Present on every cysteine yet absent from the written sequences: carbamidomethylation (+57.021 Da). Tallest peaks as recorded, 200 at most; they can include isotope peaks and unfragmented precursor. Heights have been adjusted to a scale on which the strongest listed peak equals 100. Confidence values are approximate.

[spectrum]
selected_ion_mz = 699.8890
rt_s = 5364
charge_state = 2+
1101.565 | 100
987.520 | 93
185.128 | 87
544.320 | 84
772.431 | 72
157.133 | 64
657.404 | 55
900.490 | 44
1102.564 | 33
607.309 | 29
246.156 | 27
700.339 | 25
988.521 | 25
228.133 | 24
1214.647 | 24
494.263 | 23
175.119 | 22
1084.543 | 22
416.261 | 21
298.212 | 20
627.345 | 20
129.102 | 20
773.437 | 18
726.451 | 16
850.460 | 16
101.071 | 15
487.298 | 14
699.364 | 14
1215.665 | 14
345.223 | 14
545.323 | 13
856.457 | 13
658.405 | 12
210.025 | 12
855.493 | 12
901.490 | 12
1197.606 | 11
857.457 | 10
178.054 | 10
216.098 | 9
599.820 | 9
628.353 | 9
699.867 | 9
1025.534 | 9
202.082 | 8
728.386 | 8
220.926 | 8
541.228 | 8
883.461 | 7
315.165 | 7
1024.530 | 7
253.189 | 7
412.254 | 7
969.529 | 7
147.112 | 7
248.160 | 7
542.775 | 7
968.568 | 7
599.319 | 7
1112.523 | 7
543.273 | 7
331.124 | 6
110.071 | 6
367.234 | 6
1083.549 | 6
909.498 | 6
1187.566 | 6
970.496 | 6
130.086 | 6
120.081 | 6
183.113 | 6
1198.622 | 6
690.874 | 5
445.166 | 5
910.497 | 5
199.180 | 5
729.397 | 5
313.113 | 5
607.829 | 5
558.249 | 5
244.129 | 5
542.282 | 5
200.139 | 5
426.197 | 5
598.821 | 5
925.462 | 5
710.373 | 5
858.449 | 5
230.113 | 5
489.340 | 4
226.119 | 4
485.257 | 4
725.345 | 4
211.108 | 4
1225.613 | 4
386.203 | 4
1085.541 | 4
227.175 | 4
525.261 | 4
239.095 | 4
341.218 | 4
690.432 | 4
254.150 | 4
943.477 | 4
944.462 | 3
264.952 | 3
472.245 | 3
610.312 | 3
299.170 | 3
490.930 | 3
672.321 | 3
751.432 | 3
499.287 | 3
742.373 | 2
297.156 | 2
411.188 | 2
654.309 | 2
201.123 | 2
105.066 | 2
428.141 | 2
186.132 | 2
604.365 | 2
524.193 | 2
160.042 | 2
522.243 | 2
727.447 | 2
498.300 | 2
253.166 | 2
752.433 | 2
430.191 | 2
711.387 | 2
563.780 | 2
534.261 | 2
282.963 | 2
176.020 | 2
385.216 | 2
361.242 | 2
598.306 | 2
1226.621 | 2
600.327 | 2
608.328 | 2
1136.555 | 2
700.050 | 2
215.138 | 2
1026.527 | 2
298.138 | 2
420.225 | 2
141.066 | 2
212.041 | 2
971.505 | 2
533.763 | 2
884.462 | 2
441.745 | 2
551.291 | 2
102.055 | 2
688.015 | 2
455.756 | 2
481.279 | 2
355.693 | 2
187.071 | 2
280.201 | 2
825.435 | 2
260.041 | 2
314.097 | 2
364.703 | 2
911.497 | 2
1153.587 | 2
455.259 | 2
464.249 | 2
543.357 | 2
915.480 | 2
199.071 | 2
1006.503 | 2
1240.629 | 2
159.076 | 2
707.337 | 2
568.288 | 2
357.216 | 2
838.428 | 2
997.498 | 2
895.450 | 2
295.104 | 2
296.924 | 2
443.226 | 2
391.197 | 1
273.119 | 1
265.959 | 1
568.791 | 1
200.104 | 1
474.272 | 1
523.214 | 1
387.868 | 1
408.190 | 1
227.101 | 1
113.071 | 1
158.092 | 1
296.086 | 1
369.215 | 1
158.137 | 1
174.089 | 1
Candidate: ALLNSQDLGAAVAR
How sure: confident
Chemical formula: C59H103N19O20; Mass error: +0.6 ppm; Cleavages seen: 12 of 13; From protein: Pyoverdine export outer membrane protein OpmQ (opmQ, Q9I189); Residues: 67-80; Precursor neutral mass: 1397.763 Da; Residues whose order the peaks leave open: A1-L2
Labelled peaks:
y11 1101.565
y10 987.520
b2 185.128
y6 544.320
y8 772.431
a2 157.133
y7 657.404
y9 900.490
y11 13C 1102.564
y2 246.156
y10 13C 988.521
internal LN 228.133
y12 1214.647
y10++ 494.263
y1 175.119
y11-NH3 1084.543
y4 416.261
b3 298.212
b6 627.345
y8 13C 773.437
Q immonium 101.071
y5 487.298
y3 345.223
y6 13C 545.323
y7 13C 658.405
y9 13C 901.490
internal SQ 216.098
y12-NH3++ 13C 599.820
b6 13C 628.353
internal NS 202.082
y9-NH3 883.461
internal LNS 315.165
b4 412.254
y11-NH3++ 542.775
y12-NH3++ 599.319
y11-NH3++ 13C 543.273
internal SQD 331.124
y11-H2O 1083.549
y10-NH3 970.496
internal NSQD 445.166
internal LL-CO 199.180
internal SQD-H2O 313.113
y12++ 607.829
y11-H2O++ 542.282
internal LN-CO 200.139
y12-H2O++ 598.821
y10-H2O++ 485.257
b7-NH3 725.345
y11-NH3 13C 1085.541
internal LL 227.175
internal LLN 341.218
internal GAAV 299.170
b5 499.287
b7 742.373
internal LNS-H2O 297.156
b2 13C 186.132
y12++ 13C 608.328
y10-NH3 13C 971.505
y9-NH3 13C 884.462
y9-H2O++ 441.745
y11++ 551.291
b5-H2O 481.279
b3-H2O 280.201
b8-NH3 838.428
b9-NH3 895.450
internal LNSQ 443.226
internal GAA 200.104
y1-NH3 158.092
a2 13C 158.137
internal NS-CO 174.089
Likely also present: LRDLETQSQDGTFDKLTK (3+, m/z 699.03): y1 147.112, y2 248.160, y3 361.242, b3 385.216, y4 489.340, b4 498.300, y5 604.365, y6 751.432, b7 856.457, y8 909.498, y9 1024.530

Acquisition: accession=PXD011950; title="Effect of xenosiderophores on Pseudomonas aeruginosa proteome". Taxonomy: Pseudomonas aeruginosa PAO1. Sample conditions: strain: PAO1; material: cell lysate; medium: iron-starvation medium. For digestion, trypsin was used. The data come from Q Exactive.